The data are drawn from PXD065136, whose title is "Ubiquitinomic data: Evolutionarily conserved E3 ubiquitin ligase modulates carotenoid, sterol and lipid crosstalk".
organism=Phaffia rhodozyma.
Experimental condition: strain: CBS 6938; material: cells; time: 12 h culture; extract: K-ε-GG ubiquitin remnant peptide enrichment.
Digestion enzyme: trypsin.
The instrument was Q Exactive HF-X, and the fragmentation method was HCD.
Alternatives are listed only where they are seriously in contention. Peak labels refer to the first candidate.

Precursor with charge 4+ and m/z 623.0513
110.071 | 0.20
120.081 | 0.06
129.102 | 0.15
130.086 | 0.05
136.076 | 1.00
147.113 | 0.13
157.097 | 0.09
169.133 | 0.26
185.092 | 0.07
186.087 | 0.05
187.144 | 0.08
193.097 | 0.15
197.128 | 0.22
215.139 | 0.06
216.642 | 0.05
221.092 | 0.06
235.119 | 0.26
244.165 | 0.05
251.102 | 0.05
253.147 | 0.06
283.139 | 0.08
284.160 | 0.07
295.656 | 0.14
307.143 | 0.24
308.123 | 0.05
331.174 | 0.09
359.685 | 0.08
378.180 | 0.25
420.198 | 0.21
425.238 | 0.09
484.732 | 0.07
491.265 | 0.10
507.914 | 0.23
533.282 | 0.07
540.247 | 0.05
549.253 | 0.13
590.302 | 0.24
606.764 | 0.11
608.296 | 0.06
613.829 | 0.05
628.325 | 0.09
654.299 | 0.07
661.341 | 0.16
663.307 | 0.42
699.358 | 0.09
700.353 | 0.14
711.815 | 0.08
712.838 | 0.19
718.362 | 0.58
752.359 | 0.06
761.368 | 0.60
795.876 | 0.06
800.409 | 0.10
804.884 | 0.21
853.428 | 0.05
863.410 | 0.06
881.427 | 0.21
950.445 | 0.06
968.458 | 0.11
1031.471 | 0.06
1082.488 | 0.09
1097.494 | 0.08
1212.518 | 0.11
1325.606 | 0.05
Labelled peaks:
* 110.07 = immonium H
* 129.10 = y1-H2O
* 130.09 = y1-NH3
* 136.08 = immonium Y
* 147.11 = y1
* 157.10 = int(SP-CO)
* 169.13 = int(PV-CO)
* 185.09 = int(SP)
* 186.09 = int(GQ)
* 193.10 = int(GY-CO)
* 197.13 = int(PV)
* 221.09 = int(GY)
* 235.12 = b2
* 251.10 = int(YS)
* 283.14 = int(PGQ)
* 284.16 = int(SPV)
* 295.66 = b6++
* 307.14 = y2
* 308.12 = int(GYS)
* 331.17 = b7++
* 359.69 = b8++
* 378.18 = y3
* 420.20 = b4
* 425.24 = int(PVLD)
* 484.73 = b10++
* 491.27 = y4
* 507.91 = y13+++
* 533.28 = b5
* 540.25 = y9-H2O++
* 549.25 = y9++
* 590.30 = b6
* 606.76 = y10++
* 628.33 = y5
* 654.30 = y11-H2O++
* 661.34 = b7
* 663.31 = y11++
* 699.36 = y6
* 700.35 = b8-H2O
* 712.84 = y12++
* 718.36 = b8
* 752.36 = y21+++
* 761.37 = y13++
* 795.88 = y14-H2O++
* 800.41 = y7
* 804.88 = y14++
* 853.43 = a9
* 863.41 = b9-H2O
* 881.43 = b9
* 950.45 = y17++
* 968.46 = b10
* 1097.49 = y9
* 1212.52 = y10
* 1325.61 = y11
First choice: HPGQIGAGYSPVLDC(cam)HTAHIAC(cam)K
Posterior probability: 99%
Theoretical neutral mass: 2488.1740 Da | Precursor error: +0.8 ppm | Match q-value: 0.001 | Neutral mass: 2488.176 Da | Termini: one end was not made by the enzyme | Order taken from the database: H1-P2, G3-Q4, C15-H16